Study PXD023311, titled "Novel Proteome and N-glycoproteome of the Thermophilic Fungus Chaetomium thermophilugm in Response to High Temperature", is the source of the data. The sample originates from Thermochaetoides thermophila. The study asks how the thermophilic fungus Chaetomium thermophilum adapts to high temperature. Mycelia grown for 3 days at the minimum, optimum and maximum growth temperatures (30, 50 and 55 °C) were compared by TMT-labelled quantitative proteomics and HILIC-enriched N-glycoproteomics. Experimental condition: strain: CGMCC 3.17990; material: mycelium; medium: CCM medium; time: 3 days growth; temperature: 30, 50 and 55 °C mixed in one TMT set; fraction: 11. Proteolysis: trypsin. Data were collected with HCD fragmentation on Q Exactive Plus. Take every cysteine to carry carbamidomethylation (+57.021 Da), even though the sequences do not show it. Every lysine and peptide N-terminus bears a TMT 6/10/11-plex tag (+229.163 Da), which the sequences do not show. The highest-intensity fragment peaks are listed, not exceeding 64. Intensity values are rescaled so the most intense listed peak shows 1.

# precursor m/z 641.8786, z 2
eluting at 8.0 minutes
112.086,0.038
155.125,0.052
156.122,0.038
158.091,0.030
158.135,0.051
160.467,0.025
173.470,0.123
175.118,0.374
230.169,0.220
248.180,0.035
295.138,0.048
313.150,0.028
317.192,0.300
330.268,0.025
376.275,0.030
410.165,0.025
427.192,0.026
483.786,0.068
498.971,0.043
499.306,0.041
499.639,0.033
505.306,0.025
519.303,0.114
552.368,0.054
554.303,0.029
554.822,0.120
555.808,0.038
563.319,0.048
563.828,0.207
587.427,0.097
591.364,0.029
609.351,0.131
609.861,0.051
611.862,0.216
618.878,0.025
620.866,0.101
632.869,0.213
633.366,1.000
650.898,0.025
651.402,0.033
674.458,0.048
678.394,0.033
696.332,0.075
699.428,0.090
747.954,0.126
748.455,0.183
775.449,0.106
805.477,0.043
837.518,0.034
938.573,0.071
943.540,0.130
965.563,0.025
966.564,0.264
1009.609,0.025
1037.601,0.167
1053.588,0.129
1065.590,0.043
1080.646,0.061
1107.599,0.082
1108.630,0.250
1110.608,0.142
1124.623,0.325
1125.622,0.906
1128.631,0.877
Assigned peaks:
m/z 112.086: imm. R-NH3
m/z 158.091: y1-NH3+
m/z 175.118: y1+
m/z 230.169: cleaved tag
m/z 317.192: y3+
m/z 483.786: b4++
m/z 519.303: b5++
m/z 554.822: b6++
m/z 587.427: b1+
m/z 632.869: parent-H2O++
m/z 633.366: parent-NH3++
m/z 674.458: b2+
m/z 696.332: y6+
m/z 837.518: b3+
m/z 938.573: a4+
m/z 966.564: b4+
m/z 1009.609: a5+
m/z 1037.601: b5+
m/z 1080.646: a6+
m/z 1108.630: b6+
Best match: KSYEAAR
Probability correct: 95%
Modified residues: only the fixed ones; Precursor error: -1.6 ppm; From protein: Polyadenylate-binding protein (CTHT_0042990, G0SAP2); Species: Chaetomium thermophilum; Order taken from the database: none